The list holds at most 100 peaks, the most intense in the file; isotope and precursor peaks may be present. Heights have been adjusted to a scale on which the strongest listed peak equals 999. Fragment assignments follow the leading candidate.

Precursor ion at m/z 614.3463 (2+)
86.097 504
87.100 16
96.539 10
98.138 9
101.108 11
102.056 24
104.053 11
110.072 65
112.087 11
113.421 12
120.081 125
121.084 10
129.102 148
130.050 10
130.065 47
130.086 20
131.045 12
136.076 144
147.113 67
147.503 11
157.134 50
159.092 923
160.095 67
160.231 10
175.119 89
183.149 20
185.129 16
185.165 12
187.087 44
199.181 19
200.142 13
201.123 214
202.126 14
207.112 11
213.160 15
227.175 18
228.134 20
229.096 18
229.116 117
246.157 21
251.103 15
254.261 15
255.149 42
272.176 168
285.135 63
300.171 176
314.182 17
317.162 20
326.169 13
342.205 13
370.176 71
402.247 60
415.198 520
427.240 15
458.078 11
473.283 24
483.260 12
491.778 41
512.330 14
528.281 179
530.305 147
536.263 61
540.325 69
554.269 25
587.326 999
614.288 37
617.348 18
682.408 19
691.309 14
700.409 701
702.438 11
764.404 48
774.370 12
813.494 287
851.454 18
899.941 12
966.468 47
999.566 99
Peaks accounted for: 175.119: y1 +R, 246.157: y2 +A, 402.247: y4 +GV, 473.283: y5 +A, 530.305: y6 +G, 587.326: y7 +G, 700.409: y8 +L, 813.494: y9 +L, 999.566: y10 +W, 229.116: b2 +DI, 415.198: b3 +W, 528.281: b4 +L, 491.778: y10-NH3^2, 201.123: a2, 199.181: int LL-CO, 227.175: int LL, 228.134: int LGG, 272.176: int IW-CO, 300.171: int IW, 86.097: L/I immonium, 112.087: R-NH3 immonium, 159.092: W immonium, 87.100: L/I immonium+i, 160.095: W immonium+i, 202.126: a2+i
ID: DIWLLGGAGVAR, confident
Modifications: none; Molecular formula: C56H90N16O15; Monoisotopic mass: 1226.6772 Da; Error: +0.7 ppm; Share of listed intensity explained: 77%; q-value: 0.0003; Taxon: Nematostella vectensis; Order not shown by the fragments: D1-I2, G9-V10

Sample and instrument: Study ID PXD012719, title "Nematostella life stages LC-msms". Sample: Nematostella vectensis. The protease here was trypsin. Instrument for these spectra: Q Exactive. Fragment peaks have been charge-reduced to 1+ wherever their charge could be determined.